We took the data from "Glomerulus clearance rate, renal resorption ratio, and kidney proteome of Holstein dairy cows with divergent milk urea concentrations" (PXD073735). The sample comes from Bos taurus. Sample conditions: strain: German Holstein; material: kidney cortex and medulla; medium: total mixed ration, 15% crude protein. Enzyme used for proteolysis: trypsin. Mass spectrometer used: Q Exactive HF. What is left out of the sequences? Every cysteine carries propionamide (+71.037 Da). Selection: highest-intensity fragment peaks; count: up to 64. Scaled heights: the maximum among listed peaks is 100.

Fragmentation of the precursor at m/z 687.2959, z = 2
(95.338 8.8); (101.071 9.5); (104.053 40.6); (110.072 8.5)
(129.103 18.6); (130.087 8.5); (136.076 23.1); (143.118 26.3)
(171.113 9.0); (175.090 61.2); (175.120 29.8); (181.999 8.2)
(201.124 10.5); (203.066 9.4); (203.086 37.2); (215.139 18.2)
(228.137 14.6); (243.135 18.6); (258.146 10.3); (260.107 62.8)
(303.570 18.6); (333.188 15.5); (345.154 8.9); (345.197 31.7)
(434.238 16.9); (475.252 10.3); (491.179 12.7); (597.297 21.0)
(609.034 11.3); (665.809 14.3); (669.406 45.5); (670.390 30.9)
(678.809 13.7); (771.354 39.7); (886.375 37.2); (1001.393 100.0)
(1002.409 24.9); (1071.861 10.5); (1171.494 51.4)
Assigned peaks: 175.120 [y(1)], 333.188 [y(3)], 434.238 [y(4)], 597.297 [y(5)], 771.354 [y(6)], 886.375 [y(7)], 1001.393 [y(8)], 1171.494 [y(10)], 203.086 [b(2)], 260.107 [b(3)], 175.090 [a(2)], 143.118 [internal-GI-CO], 171.113 [internal-GI], 104.053 [imm. M], 136.076 [imm. Y]
ID: MAGIDDCYTSAR (confidence 99%)
Modified residues: only the fixed ones
Matched intensity: 60%
Backbone bonds with an ion: 9 of 11
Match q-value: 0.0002
Protein's organism: Bos taurus